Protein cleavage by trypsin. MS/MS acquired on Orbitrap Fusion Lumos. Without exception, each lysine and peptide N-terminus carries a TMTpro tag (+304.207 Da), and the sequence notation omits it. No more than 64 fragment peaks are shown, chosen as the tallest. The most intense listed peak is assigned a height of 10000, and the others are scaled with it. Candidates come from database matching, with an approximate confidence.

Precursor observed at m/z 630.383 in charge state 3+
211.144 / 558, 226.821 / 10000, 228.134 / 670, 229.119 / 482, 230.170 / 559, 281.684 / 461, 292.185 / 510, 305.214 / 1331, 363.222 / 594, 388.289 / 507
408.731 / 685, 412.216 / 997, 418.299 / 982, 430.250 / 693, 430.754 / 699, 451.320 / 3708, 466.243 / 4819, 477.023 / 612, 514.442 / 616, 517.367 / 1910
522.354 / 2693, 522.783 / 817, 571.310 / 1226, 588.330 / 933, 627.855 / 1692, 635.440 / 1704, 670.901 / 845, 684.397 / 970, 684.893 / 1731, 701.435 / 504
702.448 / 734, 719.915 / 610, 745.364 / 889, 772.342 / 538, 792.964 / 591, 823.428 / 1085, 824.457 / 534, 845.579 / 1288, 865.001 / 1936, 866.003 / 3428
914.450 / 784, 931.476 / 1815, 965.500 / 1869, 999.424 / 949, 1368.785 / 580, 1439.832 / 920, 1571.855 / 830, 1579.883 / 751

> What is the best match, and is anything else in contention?
  ERPEDIPLLAK (99%)

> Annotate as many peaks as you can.
466.24 -> b5²⁺, 451.32 -> y1, 522.35 -> y2, 931.48 -> b5, 635.44 -> y3, 627.86 -> b8²⁺, 305.21 -> intact tag, 845.58 -> y5, 571.31 -> b7²⁺, 684.40 -> b9²⁺, 522.78 -> b6²⁺, 914.45 -> b5-NH3, 408.73 -> b4²⁺, 719.92 -> b10²⁺

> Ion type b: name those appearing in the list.
b4, b5, b6, b7, b8, b9 and b10.

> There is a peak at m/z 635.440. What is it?
m/z 635.440 represents y3, namely the last 3 residues (LAK), charge 1+.

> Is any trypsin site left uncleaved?
No missed sites.

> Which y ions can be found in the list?
y1, y2, y3 and y5.